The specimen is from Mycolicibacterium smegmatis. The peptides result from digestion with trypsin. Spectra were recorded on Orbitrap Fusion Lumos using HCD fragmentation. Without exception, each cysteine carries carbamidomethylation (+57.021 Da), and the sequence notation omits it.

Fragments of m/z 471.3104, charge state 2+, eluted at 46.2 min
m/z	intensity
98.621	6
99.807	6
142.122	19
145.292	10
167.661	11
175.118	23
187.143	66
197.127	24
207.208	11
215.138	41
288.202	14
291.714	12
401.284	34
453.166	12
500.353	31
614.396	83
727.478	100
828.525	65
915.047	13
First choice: ITLNVILR (confidence 99%)
Mods: none
Molecular formula: C43H80N12O11
Precursor mass error: -0.7 ppm
Intensity explained: 83%
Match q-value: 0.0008
Fragment annotation: 175.118 = y1 | 288.202 = y2 | 401.284 = y3 | 500.353 = y4 | 614.396 = y5 | 727.478 = y6 | 828.525 = y7 | 215.138 = b2 | 197.127 = b2-H2O | 187.143 = a2